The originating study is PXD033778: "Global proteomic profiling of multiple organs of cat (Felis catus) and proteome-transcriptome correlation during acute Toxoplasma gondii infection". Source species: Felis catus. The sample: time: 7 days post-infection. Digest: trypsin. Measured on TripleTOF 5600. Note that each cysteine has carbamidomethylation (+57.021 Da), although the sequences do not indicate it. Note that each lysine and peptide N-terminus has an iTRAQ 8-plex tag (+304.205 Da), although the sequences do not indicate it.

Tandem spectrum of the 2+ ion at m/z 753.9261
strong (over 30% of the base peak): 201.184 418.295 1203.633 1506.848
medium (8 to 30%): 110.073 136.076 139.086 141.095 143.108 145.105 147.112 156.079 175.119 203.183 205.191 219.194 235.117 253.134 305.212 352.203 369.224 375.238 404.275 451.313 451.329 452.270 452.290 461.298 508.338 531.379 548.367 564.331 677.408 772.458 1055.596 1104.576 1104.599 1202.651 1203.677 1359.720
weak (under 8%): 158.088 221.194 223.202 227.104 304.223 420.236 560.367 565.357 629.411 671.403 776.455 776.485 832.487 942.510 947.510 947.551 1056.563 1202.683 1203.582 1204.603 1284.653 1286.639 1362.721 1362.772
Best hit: FLSPEFIPPR
Estimated confidence: highly likely, 90%
Theoretical neutral mass: 1505.8549 Da
Mass error: -11.4 ppm
Intensity explained: 11%
Backbone bonds with an ion: 4 of 9
Protein match: Large ribosomal subunit protein bL19m (MRPL19, A0ABI7Z790)
Residues: 75-84
Organism: Felis catus
Stretches of unproven order: S3-I7
Peaks accounted for:
y1+ 175.119
intact tag 305.212
y3-NH3+ 352.203
y3+ 369.224
b2+ 565.357
y8+ 942.510
y9+ 1055.596